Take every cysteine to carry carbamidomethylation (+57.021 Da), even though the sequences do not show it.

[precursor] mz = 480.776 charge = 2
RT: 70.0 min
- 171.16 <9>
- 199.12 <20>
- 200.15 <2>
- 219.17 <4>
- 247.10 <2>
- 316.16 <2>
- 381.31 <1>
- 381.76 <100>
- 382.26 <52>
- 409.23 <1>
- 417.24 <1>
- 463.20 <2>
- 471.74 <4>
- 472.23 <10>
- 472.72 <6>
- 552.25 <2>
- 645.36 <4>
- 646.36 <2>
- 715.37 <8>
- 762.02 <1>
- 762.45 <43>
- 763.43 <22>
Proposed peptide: VVPLFETR
Assignment confidence: fairly high, 90%
Modified residues: none; Formula: C45H73N11O12; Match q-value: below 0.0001; Protein: phosphoenolpyruvate carboxylase (AB1Y20_013305, A0AB34IN59); Protein positions: 560-567; Precursor neutral mass: 959.537 Da; Residues the ladder does not order: P3-L4, F5-R8
Explained peaks: a2 = 171.16 | b2 = 199.12 | y6²⁺ = 381.76 | b4 = 409.23 | prec-H2O²⁺ = 471.74 | prec-NH3²⁺ = 472.72 | y4 = 552.25 | y6 = 762.45 | y6 isotope = 763.43

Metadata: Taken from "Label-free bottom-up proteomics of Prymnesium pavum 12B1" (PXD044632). The sample was taken from Prymnesium parvum. Experimental condition: strain: 12B1; material: lyophilized cell pellet; extract: tryptic peptides (urea/SDS lysate). Protease for the digest: trypsin. MS instrument: Orbitrap Fusion | fragmentation: CID. MS2 resolution: low (0.5 m/z tolerance).